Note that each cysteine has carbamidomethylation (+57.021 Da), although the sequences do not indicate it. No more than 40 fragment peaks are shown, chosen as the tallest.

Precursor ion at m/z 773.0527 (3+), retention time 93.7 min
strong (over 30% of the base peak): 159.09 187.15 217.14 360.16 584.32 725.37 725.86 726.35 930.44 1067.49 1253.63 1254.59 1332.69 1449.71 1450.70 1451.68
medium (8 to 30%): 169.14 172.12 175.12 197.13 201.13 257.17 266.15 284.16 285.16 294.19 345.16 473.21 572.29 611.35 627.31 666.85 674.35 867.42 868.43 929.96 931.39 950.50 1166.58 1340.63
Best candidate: MLDVLEYIHENEYVHGDIK
Probability: 60%
Matched peaks: 217.14 (a2), 285.16 (y5(2+)), 360.16 (b3), 929.96 (y15(2+)), 1340.63 (y11)

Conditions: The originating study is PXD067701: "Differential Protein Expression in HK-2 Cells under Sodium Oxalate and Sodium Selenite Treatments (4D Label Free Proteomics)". Taxon: Homo sapiens. Conditions of this sample: strain: HK-2; material: cells. Digestion: trypsin. Instrument: Q Exactive, HCD.